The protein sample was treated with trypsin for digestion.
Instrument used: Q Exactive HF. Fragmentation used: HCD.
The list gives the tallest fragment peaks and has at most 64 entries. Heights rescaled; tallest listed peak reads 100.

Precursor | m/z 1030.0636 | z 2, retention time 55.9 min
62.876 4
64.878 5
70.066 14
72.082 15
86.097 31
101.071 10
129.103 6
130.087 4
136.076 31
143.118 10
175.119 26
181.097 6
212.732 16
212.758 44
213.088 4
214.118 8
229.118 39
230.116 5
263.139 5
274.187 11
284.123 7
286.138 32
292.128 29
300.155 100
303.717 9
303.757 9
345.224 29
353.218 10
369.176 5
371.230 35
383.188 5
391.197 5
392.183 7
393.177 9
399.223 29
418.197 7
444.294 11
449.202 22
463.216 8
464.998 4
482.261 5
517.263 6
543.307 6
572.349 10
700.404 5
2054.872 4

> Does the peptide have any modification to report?
Modifications to report: none.

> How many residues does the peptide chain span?
A total of 19 residues.

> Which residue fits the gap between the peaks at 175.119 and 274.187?
Gap: 99.068 | Match: valine (V) | Residue mass: 99.068

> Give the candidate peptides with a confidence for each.
IDAVYQTGPSLLTQQVAVR (prob. 0.99)

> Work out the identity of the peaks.
70.066 is imm. P, 72.082 is imm. V, 86.097 is imm. L/I, 101.071 is imm. Q, 136.076 is imm. Y, 175.119 is y1, 229.118 is b2, 230.116 is int(QT), 263.139 is int(VY), 274.187 is y2, 286.138 is int(DAV), 292.128 is int(YQ), 300.155 is b3, 345.224 is y3, 371.230 is a4, 391.197 is int(VYQ), 393.177 is int(YQT), 399.223 is b4, 444.294 is y4, 449.202 is int(DAVY), 572.349 is y5, 700.404 is y6

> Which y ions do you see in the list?
y1, y2, y3, y4, y5 and y6.

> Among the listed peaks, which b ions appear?
b2, b3 and b4.

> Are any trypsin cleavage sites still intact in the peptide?
No.